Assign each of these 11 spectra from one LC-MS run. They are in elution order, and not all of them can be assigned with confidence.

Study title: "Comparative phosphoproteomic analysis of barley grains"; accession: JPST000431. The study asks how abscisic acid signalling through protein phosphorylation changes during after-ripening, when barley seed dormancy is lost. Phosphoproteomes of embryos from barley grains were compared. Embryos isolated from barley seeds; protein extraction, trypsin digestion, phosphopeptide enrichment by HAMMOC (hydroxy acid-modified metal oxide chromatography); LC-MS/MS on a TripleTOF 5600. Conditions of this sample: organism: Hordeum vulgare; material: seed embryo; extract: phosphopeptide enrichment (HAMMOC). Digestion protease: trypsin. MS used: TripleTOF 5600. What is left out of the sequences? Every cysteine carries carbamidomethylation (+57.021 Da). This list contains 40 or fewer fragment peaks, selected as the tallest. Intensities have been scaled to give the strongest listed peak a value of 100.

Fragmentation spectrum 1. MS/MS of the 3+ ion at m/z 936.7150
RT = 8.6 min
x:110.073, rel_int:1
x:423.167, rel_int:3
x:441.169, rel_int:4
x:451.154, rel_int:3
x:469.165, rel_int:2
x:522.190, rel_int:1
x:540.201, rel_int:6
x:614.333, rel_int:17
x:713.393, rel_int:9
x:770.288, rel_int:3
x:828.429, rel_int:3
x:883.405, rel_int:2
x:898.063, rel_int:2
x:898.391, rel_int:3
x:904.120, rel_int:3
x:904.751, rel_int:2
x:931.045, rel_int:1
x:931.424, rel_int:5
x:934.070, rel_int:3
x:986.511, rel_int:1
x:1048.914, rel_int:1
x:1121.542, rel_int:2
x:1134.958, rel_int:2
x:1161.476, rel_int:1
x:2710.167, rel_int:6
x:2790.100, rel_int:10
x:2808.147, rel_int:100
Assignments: {"imm. H": 110.073, "a4": 441.169, "b4-H2O": 451.154, "b4": 469.165, "b5-H2O": 522.190, "b5": 540.201, "y5": 614.333, "y6": 713.393, "b7": 770.288, "y7": 828.429, "precursor-NH3(3+)": 931.045, "b19-H3PO4(2+)": 1048.914, "y19(2+)": 1134.958, "b10": 1161.476}
Best hit: EDSHATEIYDDHQSNS[+79.9663]ADVPNLDR
P(correct): 45%
Could also be: EDSHATEIYDDHQS[+79.9663]NSADVPNLDR, probability 40%
Precursor neutral mass: 2807.123 Da

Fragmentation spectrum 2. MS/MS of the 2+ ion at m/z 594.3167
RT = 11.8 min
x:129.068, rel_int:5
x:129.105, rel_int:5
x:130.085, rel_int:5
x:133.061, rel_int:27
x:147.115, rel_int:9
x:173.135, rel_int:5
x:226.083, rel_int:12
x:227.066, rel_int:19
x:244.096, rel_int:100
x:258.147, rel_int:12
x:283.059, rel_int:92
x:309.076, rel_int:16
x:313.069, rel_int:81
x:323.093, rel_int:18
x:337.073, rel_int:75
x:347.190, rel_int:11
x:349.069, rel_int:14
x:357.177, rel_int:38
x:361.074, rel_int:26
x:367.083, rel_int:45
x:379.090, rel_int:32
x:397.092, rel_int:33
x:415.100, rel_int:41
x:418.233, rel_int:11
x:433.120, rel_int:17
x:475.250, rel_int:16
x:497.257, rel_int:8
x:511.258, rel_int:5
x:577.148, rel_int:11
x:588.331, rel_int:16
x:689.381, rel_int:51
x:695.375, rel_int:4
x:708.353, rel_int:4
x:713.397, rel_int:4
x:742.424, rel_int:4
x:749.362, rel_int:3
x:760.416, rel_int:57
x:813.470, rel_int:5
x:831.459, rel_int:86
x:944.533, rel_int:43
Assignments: {"y1-NH3": 130.085, "y1": 147.115, "b2-H2O": 226.083, "b2-NH3": 227.066, "b2": 244.096, "y2-H2O": 258.147, "y3": 347.190, "b3": 357.177, "y4": 418.233, "y5": 475.250, "y6": 588.331, "y7": 689.381, "b7-H2O": 695.375, "b7": 713.397, "y8": 760.416, "y9": 831.459, "y10": 944.533}
Best hit: DQLAATLGAAEK
P(correct): 99%
Modified residues: none; Elemental formula: C50H86N14O19; Calculated monoisotopic mass: 1186.6194 Da; Backbone bonds with an ion: 9 of 11; Precursor neutral mass: 1186.619 Da

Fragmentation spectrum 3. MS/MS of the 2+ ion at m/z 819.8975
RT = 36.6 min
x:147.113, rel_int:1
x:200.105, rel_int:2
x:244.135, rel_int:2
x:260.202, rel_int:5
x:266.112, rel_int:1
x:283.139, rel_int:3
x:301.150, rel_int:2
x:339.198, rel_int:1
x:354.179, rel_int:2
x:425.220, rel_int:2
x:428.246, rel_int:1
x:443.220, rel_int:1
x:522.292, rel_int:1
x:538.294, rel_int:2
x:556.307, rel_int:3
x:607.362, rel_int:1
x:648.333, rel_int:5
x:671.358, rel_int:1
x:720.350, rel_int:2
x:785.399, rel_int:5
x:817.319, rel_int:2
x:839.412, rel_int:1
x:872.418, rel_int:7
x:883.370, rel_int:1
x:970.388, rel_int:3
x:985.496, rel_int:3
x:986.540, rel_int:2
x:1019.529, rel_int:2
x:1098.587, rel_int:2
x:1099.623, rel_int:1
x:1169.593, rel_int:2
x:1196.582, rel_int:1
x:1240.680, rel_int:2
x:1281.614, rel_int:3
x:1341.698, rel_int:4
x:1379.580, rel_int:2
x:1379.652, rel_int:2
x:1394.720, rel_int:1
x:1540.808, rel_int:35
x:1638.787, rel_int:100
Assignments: {"y1": 147.113, "b2": 200.105, "y2": 260.202, "b3-H2O": 283.139, "b3": 301.150, "b4-H2O": 354.179, "b5-H2O": 425.220, "b5": 443.220, "y4": 522.292, "b6-H2O": 538.294, "b6": 556.307, "y6-H3PO4": 648.333, "y13-H3PO4(2+)": 671.358, "y13(2+)": 720.350, "y7-H3PO4": 785.399, "y8-H3PO4": 872.418, "y7": 883.370, "y8": 970.388, "y9-H3PO4": 985.496, "b11-H3PO4": 1019.529, "y10-H3PO4": 1098.587, "y10": 1196.582, "y12-H3PO4": 1240.680, "b13-H3PO4": 1281.614, "y13-H3PO4": 1341.698, "b13": 1379.580, "b14-H3PO4": 1394.720, "precursor": 1638.787}
Best hit: AQTAALISHGS[+79.9663]FDLK
P(correct): 99%
Modified residues: phosphorylation on S11; Elemental formula: C69H112N19O25P; Calculated monoisotopic mass: 1637.7814 Da; Backbone bonds with an ion: 9 of 14; Precursor neutral mass: 1637.780 Da

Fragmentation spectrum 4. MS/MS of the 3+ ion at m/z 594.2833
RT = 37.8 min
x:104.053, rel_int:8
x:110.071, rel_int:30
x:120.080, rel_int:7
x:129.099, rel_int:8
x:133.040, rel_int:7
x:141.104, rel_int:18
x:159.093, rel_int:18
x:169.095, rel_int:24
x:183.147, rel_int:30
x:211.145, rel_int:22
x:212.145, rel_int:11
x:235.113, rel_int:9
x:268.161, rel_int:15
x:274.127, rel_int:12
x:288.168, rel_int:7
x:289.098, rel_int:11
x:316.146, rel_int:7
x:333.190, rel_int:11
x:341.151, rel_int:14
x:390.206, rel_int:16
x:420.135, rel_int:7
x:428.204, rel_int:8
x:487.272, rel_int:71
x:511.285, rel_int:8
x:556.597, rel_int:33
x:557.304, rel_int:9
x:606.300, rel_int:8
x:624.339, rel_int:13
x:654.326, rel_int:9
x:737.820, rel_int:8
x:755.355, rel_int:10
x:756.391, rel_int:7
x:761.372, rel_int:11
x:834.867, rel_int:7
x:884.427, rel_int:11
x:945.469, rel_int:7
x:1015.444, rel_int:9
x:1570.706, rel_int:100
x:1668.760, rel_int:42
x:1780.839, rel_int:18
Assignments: {"imm. M": 104.053, "imm. H": 110.071, "imm. W": 159.093, "int(PA)": 169.095, "a2": 183.147, "b2": 211.145, "int(CQ)": 289.098, "y2": 333.190, "y3": 390.206, "int(CQM)": 420.135, "y4": 487.272, "y6": 755.355, "y8": 1015.444, "y13": 1570.706}
Best hit: IPPAVCQMEMHPGWK
P(correct): 90%
Modified residues: only the fixed ones; Elemental formula: C79H121N21O20S3; Calculated monoisotopic mass: 1779.8259 Da; Backbone bonds with an ion: 6 of 14; Precursor neutral mass: 1779.828 Da

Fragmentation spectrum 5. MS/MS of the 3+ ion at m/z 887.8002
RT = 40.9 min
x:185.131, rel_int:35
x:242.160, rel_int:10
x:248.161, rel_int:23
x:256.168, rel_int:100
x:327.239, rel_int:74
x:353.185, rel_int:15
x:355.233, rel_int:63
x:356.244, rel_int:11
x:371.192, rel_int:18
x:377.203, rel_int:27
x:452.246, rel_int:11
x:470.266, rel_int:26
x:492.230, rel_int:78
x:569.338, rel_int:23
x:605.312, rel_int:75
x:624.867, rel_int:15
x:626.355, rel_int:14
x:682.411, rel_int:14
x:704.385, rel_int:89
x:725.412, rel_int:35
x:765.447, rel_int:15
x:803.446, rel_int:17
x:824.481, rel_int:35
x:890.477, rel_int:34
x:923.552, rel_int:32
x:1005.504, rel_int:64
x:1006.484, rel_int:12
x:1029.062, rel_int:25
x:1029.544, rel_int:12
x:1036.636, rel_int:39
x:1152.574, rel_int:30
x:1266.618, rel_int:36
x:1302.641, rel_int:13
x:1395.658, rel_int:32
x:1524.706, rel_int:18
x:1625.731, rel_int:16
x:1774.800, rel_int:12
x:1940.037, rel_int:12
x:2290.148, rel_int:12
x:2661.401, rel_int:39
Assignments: {"b2": 185.131, "y2": 248.161, "b3": 256.168, "a4": 327.239, "b4": 355.233, "int(VPSS)": 371.192, "y3": 377.203, "y4": 492.230, "y5": 605.312, "b7": 626.355, "y6": 704.385, "b8": 725.412, "y7": 803.446, "b9": 824.481, "y8": 890.477, "b10": 923.552, "y9": 1005.504, "b11": 1036.636, "y10": 1152.574, "y11": 1266.618, "y12": 1395.658, "y13": 1524.706, "y14": 1625.731, "y21-NH3": 2290.148}
Best hit: IAAVPSSVVVLTEENFDSVVLDETK
P(correct): 99%
Modified residues: none; Elemental formula: C118H193N27O42; Calculated monoisotopic mass: 2660.3796 Da; Backbone bonds with an ion: 20 of 24; Precursor neutral mass: 2660.379 Da

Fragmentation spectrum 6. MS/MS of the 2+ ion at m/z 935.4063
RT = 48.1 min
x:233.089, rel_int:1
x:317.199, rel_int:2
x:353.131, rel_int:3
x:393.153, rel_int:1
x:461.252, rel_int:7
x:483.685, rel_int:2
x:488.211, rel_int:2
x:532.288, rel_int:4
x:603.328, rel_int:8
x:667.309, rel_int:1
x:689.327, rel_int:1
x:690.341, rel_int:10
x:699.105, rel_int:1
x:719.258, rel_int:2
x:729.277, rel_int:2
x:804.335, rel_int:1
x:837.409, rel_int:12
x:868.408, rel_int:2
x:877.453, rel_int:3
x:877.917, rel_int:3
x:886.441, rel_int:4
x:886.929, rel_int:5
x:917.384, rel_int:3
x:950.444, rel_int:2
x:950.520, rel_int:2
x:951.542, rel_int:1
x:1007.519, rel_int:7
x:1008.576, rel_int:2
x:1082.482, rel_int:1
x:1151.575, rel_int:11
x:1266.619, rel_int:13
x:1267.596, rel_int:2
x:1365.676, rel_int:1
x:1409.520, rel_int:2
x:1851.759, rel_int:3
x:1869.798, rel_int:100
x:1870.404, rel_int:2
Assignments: {"b2-H3PO4": 233.089, "y3": 317.199, "y5": 461.252, "y6": 532.288, "y7": 603.328, "y8": 690.341, "y9": 837.409, "y10": 950.520, "y11": 1007.519, "b11-H3PO4": 1082.482, "y13": 1151.575, "y14": 1266.619, "y15": 1365.676}
Best hit: YS[+79.9663]SSVDGSGLFSAAGSAAR
P(correct): 60%
Could also be: YSS[+79.9663]SVDGSGLFSAAGSAAR, probability 25%; YSSS[+79.9663]VDGSGLFSAAGSAAR, probability 15%
Precursor neutral mass: 1868.798 Da

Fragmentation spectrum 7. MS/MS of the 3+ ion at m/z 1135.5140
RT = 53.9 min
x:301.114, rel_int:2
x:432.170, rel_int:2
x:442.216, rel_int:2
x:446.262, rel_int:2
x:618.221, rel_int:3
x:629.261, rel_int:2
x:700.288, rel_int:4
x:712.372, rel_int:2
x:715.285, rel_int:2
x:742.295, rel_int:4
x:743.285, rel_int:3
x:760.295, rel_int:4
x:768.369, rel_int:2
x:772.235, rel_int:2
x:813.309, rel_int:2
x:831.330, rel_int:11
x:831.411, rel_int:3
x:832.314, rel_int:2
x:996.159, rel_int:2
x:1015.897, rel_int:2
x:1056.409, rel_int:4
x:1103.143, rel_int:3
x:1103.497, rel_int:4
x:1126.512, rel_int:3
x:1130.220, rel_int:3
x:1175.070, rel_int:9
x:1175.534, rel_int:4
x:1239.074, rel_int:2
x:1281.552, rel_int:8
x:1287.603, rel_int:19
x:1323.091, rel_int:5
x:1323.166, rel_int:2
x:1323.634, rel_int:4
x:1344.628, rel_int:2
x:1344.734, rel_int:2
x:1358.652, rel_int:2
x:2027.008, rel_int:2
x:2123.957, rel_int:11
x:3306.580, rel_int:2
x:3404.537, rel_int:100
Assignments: {"int(DGQ)": 301.114, "y4": 446.262, "b6": 618.221, "b8-H2O": 742.295, "b8": 760.295, "b9-H2O": 813.309, "b9": 831.330, "y21(2+)": 1126.512, "y22(2+)": 1175.070, "y23(2+)": 1239.074, "b14": 1281.552, "y24(2+)": 1287.603, "y26(2+)": 1358.652, "y19": 2123.957, "precursor": 3404.537}
Best hit: AMDGQDAAAPQPGAPPPHPSS[+79.9663]PLTQQAMELEGK
P(correct): 60%
Could also be: AMDGQDAAAPQPGAPPPHPSSPLT[+79.9663]QQAMELEGK, probability 15%; AMDGQDAAAPQPGAPPPHPS[+79.9663]SPLTQQAMELEGK, probability 15%
Precursor neutral mass: 3403.520 Da

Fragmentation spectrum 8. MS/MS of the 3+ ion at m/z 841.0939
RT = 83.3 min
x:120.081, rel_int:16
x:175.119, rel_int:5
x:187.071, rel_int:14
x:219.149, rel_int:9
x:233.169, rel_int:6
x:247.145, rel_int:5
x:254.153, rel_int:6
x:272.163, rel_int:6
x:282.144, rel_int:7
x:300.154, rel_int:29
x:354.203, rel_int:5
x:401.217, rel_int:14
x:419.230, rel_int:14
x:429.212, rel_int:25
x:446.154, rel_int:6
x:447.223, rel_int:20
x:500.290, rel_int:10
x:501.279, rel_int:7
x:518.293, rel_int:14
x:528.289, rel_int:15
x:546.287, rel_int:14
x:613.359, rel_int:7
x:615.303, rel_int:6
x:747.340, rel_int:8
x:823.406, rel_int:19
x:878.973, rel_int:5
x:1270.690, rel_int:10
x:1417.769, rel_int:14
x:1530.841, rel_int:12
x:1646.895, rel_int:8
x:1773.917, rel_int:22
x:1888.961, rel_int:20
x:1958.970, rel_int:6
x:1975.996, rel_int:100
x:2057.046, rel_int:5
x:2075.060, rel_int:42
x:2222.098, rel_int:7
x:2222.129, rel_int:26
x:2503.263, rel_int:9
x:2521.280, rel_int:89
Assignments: {"imm. F": 120.081, "y1": 175.119, "b2": 187.071, "int(FV-CO)": 219.149, "int(FV)": 247.145, "a3": 272.163, "b3-H2O": 282.144, "b3": 300.154, "a4": 419.230, "b4-H2O": 429.212, "int(SDQD)": 446.154, "b4": 447.223, "b5-H2O": 528.289, "b5": 546.287, "y5": 613.359, "b6-H2O": 615.303, "y11": 1270.690, "y12": 1417.769, "y13": 1530.841, "y15": 1773.917, "y16": 1888.961, "y17-NH3": 1958.970, "y17": 1975.996, "y18-H2O": 2057.046, "y18": 2075.060, "y19": 2222.129, "precursor": 2521.280}
Best hit: EGLFVSDQDLFTNANTRPIVER
P(correct): 99%
Modified residues: none; Elemental formula: C110H173N31O37; Calculated monoisotopic mass: 2520.2609 Da; Backbone bonds with an ion: 11 of 21; Precursor neutral mass: 2520.260 Da

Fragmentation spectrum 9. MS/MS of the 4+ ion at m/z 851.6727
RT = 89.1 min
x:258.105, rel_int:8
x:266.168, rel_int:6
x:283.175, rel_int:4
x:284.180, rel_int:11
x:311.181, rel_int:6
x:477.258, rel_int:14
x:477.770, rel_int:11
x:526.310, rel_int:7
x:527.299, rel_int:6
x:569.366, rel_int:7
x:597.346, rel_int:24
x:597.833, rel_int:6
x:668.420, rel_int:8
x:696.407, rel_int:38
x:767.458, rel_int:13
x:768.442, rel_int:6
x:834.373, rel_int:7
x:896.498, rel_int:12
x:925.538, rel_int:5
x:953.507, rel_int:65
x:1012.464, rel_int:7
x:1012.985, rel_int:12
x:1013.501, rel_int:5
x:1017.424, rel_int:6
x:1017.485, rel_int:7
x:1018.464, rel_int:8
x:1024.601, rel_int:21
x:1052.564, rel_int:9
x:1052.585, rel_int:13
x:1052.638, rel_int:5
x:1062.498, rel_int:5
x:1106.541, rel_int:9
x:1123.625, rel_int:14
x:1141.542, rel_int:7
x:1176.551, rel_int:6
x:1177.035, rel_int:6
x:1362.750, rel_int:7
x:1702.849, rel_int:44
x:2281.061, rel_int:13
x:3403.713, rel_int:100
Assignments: {"b9(2+)": 477.258, "b4": 526.310, "b5": 597.346, "b12(2+)": 597.833, "a6": 668.420, "b6": 696.407, "b7": 767.458, "b8": 896.498, "b9": 953.507, "y17(2+)": 1012.464, "b10": 1052.585, "b11": 1123.625, "y21(2+)": 1176.551, "b14-H2O": 1362.750, "y20": 2281.061}
Best hit: RQLQAVAEGVAASVLQSPFPEKPTEFS[+79.9663]GDHK
P(correct): 45%
Could also be: RQLQAVAEGVAASVLQS[+79.9663]PFPEKPTEFSGDHK, probability 35%; RQLQAVAEGVAASVLQSPFPEKPT[+79.9663]EFSGDHK, probability 5%
Precursor neutral mass: 3402.662 Da

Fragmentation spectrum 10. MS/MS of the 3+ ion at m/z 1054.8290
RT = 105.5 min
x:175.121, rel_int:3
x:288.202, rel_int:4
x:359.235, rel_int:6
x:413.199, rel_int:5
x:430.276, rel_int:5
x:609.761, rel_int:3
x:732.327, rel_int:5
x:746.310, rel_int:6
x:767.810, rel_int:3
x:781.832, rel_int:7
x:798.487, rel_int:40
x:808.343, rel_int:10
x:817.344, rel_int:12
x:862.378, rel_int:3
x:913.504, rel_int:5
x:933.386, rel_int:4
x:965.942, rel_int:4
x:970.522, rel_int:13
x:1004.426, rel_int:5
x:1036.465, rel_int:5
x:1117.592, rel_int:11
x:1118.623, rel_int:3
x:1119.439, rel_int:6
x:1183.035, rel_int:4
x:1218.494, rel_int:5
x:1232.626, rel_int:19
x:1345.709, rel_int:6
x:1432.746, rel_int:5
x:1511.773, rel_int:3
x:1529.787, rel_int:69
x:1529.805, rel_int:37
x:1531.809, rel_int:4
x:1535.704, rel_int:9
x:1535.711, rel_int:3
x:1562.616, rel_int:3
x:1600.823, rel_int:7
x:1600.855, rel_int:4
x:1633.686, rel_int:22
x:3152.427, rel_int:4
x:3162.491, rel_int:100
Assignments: {"y1": 175.121, "y2": 288.202, "y3": 359.235, "int(PSLD)": 413.199, "y4": 430.276, "b12(2+)": 609.761, "b15(2+)": 746.310, "b16(2+)": 781.832, "y8": 798.487, "b17-H2O(2+)": 808.343, "b17(2+)": 817.344, "y9": 913.504, "b9": 933.386, "b20(2+)": 965.942, "y10": 970.522, "b10": 1004.426, "y11": 1117.592, "b11": 1119.439, "b12": 1218.494, "y12": 1232.626, "y13": 1345.709, "y14": 1432.746, "y15-H2O": 1511.773, "y15": 1529.787, "b17-H3PO4": 1535.711, "y16": 1600.823, "b17": 1633.686}
Best hit: S[+79.9663]PRPDSAAAADVSADAAPSLDFGDPASLAALR
P(correct): 75%
Could also be: SPRPDS[+79.9663]AAAADVSADAAPSLDFGDPASLAALR, probability 25%
Precursor neutral mass: 3161.465 Da

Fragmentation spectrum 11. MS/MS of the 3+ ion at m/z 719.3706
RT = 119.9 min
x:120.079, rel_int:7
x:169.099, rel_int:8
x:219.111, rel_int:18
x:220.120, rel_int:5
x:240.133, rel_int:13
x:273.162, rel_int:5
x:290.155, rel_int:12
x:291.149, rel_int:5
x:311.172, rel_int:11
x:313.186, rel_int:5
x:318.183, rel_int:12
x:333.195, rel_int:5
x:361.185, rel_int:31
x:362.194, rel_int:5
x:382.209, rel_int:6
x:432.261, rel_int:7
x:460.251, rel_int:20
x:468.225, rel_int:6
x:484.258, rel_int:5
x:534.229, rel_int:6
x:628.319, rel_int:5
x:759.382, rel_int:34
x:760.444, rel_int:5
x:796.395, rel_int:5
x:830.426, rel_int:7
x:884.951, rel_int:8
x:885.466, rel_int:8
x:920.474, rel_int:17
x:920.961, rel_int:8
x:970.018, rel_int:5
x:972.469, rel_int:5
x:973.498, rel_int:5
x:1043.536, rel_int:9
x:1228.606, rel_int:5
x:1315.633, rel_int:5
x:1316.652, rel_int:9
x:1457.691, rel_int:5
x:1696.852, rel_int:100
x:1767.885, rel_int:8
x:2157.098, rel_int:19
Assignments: {"imm. F": 120.079, "b2": 219.111, "int(AAP)": 240.133, "int(AAPA)": 311.172, "int(AVAA)": 313.186, "b3": 318.183, "int(PAAAA)": 382.209, "a5": 432.261, "b5": 460.251, "y6": 759.382, "y7": 830.426, "y10": 1043.536, "y13": 1228.606, "y14": 1315.633, "y19": 1696.852, "y20": 1767.885}
Best hit: FAVAAPAAAASGGAAAAAPKEEEK
P(correct): 90%
Modified residues: none; Elemental formula: C94H150N26O32; Calculated monoisotopic mass: 2155.0909 Da; Backbone bonds with an ion: 9 of 23; Precursor neutral mass: 2155.090 Da